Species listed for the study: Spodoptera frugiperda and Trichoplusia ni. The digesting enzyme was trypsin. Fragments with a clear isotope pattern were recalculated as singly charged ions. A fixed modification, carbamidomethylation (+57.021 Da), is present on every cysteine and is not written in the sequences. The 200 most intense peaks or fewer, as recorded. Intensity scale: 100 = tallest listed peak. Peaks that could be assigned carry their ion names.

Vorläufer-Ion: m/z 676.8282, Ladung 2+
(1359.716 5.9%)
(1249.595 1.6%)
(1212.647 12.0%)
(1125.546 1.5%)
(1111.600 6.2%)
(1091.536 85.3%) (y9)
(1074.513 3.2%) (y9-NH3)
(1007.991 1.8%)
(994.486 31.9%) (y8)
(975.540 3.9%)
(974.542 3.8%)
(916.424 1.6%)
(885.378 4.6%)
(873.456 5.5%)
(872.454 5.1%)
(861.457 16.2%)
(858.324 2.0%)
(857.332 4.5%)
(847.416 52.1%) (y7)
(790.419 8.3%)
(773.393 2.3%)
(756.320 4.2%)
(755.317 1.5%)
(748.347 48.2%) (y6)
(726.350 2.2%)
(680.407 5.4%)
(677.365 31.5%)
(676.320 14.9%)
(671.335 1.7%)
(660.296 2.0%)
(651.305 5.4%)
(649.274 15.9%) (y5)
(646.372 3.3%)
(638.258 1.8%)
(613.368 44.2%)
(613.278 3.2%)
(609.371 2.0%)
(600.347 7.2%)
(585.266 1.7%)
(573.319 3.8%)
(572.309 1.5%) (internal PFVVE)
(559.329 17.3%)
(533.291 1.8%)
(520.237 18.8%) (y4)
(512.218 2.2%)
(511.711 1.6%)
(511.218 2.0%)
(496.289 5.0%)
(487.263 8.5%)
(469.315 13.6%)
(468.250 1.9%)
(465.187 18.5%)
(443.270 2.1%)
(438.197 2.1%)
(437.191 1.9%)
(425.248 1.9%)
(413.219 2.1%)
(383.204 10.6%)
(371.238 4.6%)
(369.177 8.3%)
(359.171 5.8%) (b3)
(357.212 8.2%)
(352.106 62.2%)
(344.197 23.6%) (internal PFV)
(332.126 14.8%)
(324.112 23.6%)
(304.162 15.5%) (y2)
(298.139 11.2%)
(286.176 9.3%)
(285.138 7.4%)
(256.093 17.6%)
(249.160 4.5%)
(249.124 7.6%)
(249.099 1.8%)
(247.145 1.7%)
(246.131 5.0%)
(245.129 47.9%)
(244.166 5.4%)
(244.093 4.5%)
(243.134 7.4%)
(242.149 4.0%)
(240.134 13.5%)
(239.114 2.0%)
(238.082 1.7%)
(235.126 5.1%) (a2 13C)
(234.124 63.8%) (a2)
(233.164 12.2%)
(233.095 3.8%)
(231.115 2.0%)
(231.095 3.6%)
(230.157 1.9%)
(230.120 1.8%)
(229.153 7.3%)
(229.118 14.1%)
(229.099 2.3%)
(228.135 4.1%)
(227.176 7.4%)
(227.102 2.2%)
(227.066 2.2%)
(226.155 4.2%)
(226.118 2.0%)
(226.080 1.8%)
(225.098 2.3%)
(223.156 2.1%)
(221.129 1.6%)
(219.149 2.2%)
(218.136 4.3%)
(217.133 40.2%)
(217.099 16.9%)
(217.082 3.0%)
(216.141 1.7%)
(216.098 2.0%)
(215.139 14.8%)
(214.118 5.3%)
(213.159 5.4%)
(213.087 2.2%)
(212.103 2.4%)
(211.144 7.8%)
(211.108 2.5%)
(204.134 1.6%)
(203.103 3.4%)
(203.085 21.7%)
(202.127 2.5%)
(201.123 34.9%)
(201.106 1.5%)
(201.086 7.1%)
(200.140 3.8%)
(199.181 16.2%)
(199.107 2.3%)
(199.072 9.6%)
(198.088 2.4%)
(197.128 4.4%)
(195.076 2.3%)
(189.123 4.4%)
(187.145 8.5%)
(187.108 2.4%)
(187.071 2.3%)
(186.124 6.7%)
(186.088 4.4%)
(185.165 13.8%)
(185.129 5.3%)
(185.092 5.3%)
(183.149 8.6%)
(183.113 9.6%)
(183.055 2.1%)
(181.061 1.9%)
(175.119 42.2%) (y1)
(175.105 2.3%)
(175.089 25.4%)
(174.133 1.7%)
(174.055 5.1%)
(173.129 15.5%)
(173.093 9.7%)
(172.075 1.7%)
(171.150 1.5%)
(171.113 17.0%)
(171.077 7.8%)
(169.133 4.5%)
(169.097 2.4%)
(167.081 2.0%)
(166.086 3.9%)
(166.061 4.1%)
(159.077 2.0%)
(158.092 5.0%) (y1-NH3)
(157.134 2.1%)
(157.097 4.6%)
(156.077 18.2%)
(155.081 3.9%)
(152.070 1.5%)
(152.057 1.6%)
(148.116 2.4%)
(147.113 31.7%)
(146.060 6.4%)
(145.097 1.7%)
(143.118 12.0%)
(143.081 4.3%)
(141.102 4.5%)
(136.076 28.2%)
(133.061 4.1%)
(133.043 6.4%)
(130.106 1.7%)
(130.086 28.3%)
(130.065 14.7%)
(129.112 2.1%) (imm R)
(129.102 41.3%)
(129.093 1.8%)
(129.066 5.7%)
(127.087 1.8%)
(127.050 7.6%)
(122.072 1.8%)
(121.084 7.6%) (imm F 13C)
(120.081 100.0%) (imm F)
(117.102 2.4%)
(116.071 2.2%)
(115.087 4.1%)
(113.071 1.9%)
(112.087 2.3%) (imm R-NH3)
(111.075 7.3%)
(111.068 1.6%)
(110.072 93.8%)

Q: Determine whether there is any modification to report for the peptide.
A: Modifications to report: none.

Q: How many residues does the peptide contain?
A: Residue count: 11.

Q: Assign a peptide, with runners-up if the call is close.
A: NFPFVVESEER
Probability correct: 0.99

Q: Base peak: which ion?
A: m/z 120.081 = imm F; the immonium ion of phenylalanine.

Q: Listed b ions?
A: b3.